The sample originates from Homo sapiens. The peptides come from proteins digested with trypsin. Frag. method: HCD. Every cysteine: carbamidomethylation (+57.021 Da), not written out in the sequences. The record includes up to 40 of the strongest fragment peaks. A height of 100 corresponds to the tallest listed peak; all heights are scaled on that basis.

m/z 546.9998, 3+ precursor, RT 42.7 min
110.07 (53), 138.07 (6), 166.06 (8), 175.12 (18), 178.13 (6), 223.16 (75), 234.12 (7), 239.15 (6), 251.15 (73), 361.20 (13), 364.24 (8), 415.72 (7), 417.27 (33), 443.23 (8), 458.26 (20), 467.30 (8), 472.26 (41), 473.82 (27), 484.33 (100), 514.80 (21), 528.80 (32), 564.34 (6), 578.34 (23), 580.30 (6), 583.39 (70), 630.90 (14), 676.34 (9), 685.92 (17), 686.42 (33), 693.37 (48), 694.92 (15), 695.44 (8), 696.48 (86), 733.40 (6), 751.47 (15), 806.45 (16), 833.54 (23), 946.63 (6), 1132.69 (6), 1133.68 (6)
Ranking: {"HIQKADIHLVPVLR": 0.99}
Mods: none; Theoretical neutral mass: 1637.9729 Da; Bonds covered: 11 of 13; Source protein: Protocadherin-12 (PCDH12, Q9NPG4); Organism: Homo sapiens
Fragment annotation: {"y4": 484.33, "y6": 696.48, "a2": 223.16, "b2": 251.15, "y5": 583.39, "immonium H": 110.07, "b6": 693.37, "b8^2": 472.26, "y7^2": 417.27, "y12-NH3^2": 686.42, "b9^2": 528.80, "y8^2": 473.82, "b5": 578.34, "y7": 833.54, "y1": 175.12, "y12-H2O^2": 685.92, "b7": 806.45, "y12^2": 694.92, "y13^2": 751.47, "y11^2": 630.90, "b3-H2O": 361.20, "b6-NH3": 676.34, "internal-QKAD": 443.23, "internal-IHL": 364.24, "y4-NH3": 467.30, "y8": 946.63, "y10": 1132.69}